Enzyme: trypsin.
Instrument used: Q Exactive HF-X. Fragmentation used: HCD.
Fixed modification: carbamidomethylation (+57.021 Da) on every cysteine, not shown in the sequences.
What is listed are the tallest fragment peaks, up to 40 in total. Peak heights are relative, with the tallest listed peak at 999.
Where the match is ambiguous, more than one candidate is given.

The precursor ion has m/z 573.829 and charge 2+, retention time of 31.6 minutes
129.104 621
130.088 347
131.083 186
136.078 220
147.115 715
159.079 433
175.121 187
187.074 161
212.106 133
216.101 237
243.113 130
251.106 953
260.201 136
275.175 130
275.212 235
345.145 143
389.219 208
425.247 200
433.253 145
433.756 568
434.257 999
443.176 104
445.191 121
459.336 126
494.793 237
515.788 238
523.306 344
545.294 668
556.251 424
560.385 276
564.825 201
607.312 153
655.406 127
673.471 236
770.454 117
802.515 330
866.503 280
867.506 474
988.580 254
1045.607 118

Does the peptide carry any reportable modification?
Negative.

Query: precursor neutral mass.
Taking the proton mass 1.00728 off the m/z and then multiplying by 2 gives 1145.643 Da.

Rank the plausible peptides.
TGGEELTALKK
Match probability: 99%

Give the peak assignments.
147.115 y1, 275.212 y2, 459.336 y4, 560.385 y5, 673.471 y6, 802.515 y7, 988.580 y9, 494.793 y9++, 1045.607 y10, 523.306 y10++, 159.079 b2, 216.101 b3, 345.145 b4, 129.104 y1-H2O, 130.088 y1-NH3, 131.083 a2, 564.825 parent-H2O++

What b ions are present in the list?
b2, b3 and b4.

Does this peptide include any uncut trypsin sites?
Cleavage was missed after K10, for a total of 1.

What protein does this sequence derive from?
ABC transporter ATP-binding protein (CKN69_05955, A0A4R9CIH6, Carnobacterium divergens), residues 13 to 23.